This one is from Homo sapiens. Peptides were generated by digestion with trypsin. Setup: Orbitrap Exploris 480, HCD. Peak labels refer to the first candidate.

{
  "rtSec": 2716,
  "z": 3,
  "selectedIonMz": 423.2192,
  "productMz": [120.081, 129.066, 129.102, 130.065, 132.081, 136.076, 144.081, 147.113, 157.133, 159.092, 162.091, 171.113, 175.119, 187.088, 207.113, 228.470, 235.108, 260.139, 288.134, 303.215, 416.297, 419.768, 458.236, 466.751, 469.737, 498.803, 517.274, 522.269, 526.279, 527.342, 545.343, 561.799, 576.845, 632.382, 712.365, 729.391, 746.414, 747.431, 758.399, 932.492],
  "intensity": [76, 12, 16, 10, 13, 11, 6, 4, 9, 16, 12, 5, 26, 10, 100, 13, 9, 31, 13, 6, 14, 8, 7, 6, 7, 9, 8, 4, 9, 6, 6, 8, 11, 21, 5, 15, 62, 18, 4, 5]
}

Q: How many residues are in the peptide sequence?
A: The peptide has 10 residues.

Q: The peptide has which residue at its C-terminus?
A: Arginine (R).

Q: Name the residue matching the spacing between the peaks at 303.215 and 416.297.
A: The interval measures 113.082 and matches leucine or isoleucine (L/I), residue mass 113.084.

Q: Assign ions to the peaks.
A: y_1 +R at 175.119; y_2 +K at 303.215; y_3 +L at 416.297; y_4 +E at 545.343; y_5 +S at 632.382; y_6 +N at 746.414; y_7 +W at 932.492; y_7^2 at 466.751; y_8^2 +T at 517.274; b_2 +SF at 235.108; y_6-NH3 at 729.391; y_7-NH3^2 at 458.236; a_2 at 207.113; internal TW-CO at 260.139; internal TW at 288.134; imm. F at 120.081; imm. W at 159.092

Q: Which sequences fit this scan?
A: SFTWNSELKR [high]

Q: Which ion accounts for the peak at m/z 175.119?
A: Ion y_1 is the peak at m/z 175.119: the last residue (R), charge 1+.

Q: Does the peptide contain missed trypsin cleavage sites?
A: No cut occurred after K9, so the count is 1.